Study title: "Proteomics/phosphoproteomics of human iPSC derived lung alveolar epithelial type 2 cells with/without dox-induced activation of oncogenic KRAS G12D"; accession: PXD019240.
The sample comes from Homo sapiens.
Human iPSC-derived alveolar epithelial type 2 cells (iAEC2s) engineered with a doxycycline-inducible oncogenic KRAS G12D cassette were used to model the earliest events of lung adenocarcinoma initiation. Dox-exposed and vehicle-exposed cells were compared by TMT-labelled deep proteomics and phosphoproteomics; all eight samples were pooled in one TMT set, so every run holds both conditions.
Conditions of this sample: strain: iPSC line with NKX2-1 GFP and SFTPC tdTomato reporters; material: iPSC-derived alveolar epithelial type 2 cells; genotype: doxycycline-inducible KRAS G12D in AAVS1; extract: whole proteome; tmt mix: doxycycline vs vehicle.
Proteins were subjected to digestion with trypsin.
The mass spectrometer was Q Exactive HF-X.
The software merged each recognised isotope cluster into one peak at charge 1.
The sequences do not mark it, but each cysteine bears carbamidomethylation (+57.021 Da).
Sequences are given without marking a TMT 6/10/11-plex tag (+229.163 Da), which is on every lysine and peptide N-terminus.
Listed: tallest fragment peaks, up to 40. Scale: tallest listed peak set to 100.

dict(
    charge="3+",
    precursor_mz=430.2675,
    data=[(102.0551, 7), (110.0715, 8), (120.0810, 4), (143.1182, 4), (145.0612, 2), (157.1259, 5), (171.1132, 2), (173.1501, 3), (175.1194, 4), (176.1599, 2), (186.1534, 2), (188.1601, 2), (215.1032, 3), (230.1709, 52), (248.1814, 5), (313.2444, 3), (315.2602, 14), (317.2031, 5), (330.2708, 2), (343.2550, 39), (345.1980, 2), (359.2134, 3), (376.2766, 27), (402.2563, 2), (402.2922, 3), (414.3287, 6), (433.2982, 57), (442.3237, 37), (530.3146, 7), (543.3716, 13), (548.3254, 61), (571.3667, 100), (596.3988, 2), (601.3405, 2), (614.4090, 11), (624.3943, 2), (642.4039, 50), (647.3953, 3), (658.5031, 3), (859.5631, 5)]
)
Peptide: LVEAVDGK
Assignment confidence: strong
Could also be: IVEAVDGK (very weak)
Modified residues: only the fixed ones; Formula: C52[13C]8H103N11[15N]2O17; Monoisotopic mass: 1287.7804 Da; Precursor mass error: +0.2 ppm; Explained intensity: 88%; Bonds covered: 7 of 7; Measured neutral mass: 1287.781 Da; Order not fixed by the main ion series: none
Annotated peaks, taking the likeliest candidate: 376.2766: y1, 433.2982: y2, 548.3254: y3, 647.3953: y4, 343.2550: b1, 442.3237: b2, 571.3667: b3, 642.4039: b4, 530.3146: y3-H2O, 624.3943: b4-H2O, 315.2602: a1, 414.3287: a2, 543.3716: a3, 614.4090: a4, 143.1182: internal-AV-CO, 171.1132: internal-AV, 215.1032: internal-VD, 102.0551: E immonium, 230.1709: tag ion